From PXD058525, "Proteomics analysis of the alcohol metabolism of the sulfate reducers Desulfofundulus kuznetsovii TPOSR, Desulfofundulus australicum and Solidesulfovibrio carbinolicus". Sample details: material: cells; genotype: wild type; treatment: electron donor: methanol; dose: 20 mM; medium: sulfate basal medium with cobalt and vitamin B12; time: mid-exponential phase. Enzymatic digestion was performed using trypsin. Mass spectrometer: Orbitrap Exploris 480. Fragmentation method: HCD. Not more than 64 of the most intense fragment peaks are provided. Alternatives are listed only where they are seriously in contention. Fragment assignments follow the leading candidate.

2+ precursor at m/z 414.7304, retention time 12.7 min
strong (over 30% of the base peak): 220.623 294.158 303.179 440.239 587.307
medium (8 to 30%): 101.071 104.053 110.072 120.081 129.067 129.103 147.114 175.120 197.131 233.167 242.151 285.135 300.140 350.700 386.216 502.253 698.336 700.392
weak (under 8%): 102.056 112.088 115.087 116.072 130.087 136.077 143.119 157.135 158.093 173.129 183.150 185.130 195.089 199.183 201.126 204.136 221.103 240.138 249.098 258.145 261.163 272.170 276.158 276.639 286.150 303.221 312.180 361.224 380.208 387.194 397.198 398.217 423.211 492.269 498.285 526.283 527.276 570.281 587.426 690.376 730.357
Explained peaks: 440.239 (y4) | 587.307 (y5) | 220.623 (y4++) | 303.179 (y3) | 294.158 (y5++) | 242.151 (b3) | 700.392 (y6) | 110.072 (imm. H) | 350.700 (y6++) | 120.081 (imm. F) | 101.071 (a2) | 175.120 (y1) | 129.067 (b2) | 285.135 (int(FH)) | 233.167 (int(LF-CO)) | 386.216 (y7++) | 423.211 (y4-NH3) | 526.283 (b5) | 570.281 (y5-NH3) | 498.285 (a5) | 157.135 (int(AL-CO)) | 195.089 (int(HG)) | 158.093 (y1-NH3) | 185.130 (int(AL)) | 261.163 (int(LF)) | 286.150 (y3-NH3) | 112.088 (imm. R-NH3)
Rank 1: GALFHGAR
Posterior probability: 0.99
Modified residues: none; Explained intensity: 73%; Bonds covered: 6 of 7; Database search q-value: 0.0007; Protein: 16S rRNA (Guanine(966)-N(2))-methyltransferase RsmD (rsmD, A0A4P6HLN9); Precursor neutral mass: 827.446 Da; Order not shown by the fragments: G6-A7